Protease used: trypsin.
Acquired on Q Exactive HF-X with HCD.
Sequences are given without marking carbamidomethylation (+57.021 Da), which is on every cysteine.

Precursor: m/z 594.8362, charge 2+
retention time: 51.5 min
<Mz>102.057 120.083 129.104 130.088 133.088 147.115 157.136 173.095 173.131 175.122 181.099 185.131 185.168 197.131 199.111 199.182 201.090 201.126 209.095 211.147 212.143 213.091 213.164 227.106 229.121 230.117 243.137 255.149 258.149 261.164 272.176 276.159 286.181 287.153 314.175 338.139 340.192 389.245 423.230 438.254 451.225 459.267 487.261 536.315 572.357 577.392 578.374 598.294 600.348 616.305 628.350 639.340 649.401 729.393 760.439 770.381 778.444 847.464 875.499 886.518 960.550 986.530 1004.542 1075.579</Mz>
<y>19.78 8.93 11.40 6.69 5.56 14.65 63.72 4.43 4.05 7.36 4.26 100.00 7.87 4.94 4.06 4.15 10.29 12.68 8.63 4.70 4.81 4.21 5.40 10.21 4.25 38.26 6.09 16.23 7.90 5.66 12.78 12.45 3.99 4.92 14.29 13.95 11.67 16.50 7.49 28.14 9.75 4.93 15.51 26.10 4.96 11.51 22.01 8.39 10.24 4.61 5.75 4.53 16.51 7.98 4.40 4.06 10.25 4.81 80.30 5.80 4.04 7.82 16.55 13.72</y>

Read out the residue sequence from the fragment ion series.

The precursor m/z of 594.8362 at charge 2+ translates to a neutral mass of 1187.658 Da.

For the y series, read from the C-terminus and start from water plus a proton (19.018):
y1 147.115: +128.097 = K
y2 276.159: +129.044 = E
y3 389.245: +113.086 = L/I
y4 536.315: +147.070 = F
y5 649.401: +113.086 = L/I
y6 778.444: +129.043 = E
y7 875.499: +97.055 = P
y8 1004.542: +129.043 = E
y9 1075.579: +71.037 = A
Spacing between the final y ion and MH+: 113.09 = L/I

b fragments, read from the N-terminus, starting with one proton (1.007):
b2 185.131: +184.124 = possibly A + L/I (order not shown)
b3 314.175: +129.044 = E

For the matched peptide, LAEPELFIEK, the calculated mass is 1187.644 Da. Telling L from I takes more than these masses.

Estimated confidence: 0.99
Peak identities: 102.06 Imm-E; 120.08 Imm-F; 129.10 y1-H2O; 130.09 y1-NH3; 147.12 y1; 157.14 a2; 173.10 internal AE-CO; 185.13 b2; 199.11 internal EP-CO; 201.09 internal AE; 209.10 internal EP-H2O; 227.11 internal EP; 243.14 internal EL; 258.15 y2-H2O; 261.16 internal LF; 276.16 y2; 286.18 a3; 314.18 b3; 340.19 internal PEL; 389.25 y3; 438.25 y7++; 487.26 internal PELF; 536.32 y4; 600.35 internal PELFI; 649.40 y5; 729.39 internal PELFIE; 760.44 y6-H2O; 778.44 y6; 875.50 y7; 986.53 y8-H2O; 1004.54 y8; 1075.58 y9